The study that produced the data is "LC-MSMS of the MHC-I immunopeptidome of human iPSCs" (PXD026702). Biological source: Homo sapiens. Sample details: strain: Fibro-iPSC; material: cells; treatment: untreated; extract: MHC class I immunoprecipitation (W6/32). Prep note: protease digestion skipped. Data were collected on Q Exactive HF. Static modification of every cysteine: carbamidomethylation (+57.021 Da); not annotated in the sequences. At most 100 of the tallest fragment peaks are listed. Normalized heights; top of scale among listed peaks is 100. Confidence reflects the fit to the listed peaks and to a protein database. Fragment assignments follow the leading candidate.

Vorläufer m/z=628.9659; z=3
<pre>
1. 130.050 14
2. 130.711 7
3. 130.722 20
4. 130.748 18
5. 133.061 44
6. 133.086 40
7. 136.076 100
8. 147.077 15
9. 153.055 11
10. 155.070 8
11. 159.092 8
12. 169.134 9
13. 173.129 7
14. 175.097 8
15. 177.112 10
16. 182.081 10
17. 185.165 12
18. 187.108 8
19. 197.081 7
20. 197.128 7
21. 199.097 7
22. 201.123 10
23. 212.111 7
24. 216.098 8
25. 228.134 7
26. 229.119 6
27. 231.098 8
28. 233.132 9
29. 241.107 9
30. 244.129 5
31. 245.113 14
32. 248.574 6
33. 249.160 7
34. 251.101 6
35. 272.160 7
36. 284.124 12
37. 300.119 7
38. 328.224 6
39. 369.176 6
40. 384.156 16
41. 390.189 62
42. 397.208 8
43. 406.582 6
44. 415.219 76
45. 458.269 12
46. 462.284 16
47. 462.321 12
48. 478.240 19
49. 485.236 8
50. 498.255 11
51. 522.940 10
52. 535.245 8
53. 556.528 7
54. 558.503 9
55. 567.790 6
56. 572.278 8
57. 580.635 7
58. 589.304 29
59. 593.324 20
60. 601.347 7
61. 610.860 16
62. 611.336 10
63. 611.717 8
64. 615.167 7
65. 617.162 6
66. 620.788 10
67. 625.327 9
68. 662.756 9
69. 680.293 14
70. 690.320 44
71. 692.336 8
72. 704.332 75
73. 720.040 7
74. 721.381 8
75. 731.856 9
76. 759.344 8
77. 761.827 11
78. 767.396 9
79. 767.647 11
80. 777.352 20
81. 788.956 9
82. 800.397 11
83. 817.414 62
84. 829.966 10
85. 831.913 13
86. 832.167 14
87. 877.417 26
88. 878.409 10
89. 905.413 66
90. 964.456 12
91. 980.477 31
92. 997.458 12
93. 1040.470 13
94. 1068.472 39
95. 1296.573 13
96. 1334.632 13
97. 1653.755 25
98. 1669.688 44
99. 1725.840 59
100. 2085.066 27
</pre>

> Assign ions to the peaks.
133.061 -> y1, 589.304 -> y5, 704.332 -> y6, 817.414 -> y7, 980.477 -> y8, 478.240 -> b4, 690.320 -> b6, 777.352 -> b7, 905.413 -> b8, 1068.472 -> b9, 1296.573 -> b11, 1653.755 -> b14, 572.278 -> y5-NH3, 759.344 -> b7-H2O, 877.417 -> a8, 300.119 -> internal SPD, 136.076 -> immonium Y

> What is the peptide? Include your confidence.
SRFSPDSQYIDNRSVN [0.99]

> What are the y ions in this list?
y1, y5, y6, y7 and y8.

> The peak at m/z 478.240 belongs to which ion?
The ion b4 gives the peak at m/z 478.240; it corresponds to the first 4 residues (SRFS), charge 1+.

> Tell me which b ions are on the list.
b4, b6, b7, b8, b9, b11 and b14.